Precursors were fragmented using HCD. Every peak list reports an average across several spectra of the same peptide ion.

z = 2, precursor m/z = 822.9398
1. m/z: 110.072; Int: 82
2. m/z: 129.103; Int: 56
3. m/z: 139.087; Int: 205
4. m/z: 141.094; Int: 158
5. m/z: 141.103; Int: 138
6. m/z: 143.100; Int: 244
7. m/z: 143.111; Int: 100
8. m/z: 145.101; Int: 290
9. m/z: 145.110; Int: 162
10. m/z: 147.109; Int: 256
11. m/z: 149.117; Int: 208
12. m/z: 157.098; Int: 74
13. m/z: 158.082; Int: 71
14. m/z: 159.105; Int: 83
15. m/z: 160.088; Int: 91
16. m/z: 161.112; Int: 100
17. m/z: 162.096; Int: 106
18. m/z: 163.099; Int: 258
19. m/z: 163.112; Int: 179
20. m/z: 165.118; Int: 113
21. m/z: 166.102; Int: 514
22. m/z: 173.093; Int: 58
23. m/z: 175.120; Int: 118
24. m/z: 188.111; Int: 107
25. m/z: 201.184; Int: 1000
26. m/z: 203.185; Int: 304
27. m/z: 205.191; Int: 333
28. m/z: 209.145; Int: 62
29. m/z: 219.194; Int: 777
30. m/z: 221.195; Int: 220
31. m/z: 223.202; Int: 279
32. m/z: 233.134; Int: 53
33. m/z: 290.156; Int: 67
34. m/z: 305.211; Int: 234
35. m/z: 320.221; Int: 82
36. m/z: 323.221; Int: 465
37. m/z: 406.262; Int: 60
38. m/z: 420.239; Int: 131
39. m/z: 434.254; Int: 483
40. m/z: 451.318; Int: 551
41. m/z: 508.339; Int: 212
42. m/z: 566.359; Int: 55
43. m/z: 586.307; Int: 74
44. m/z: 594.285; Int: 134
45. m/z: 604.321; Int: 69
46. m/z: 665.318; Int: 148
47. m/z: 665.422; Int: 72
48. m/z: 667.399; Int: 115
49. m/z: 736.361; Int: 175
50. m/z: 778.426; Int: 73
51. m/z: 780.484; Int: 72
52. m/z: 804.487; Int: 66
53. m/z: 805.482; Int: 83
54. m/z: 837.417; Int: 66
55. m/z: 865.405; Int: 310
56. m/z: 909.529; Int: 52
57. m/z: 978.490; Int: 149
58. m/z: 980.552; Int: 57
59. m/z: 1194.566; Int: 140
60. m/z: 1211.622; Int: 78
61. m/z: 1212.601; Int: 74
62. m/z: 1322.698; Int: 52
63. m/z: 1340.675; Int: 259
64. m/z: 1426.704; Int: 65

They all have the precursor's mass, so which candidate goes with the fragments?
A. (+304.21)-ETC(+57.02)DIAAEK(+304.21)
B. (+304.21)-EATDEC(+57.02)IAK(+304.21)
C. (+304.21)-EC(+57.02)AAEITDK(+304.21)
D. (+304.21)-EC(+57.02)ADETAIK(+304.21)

The answer is (+304.21)-EC(+57.02)AAEITDK(+304.21), option C. In terms of matched b and y ions, the counts are 4 for A, 4 for B, 14 for C and 7 for D.

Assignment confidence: 0.99
Fragment assignments: {"intact tag": 305.211, "a1": 406.262, "b1": 434.254, "y1": 451.318, "y2": 566.359, "b2": 594.285, "b3": 665.318, "y3": 667.399, "b4": 736.361, "y4": 780.484, "a5": 837.417, "b5": 865.405, "y5": 909.529, "b6": 978.490, "y6": 980.552, "b8": 1194.566, "y8": 1211.622}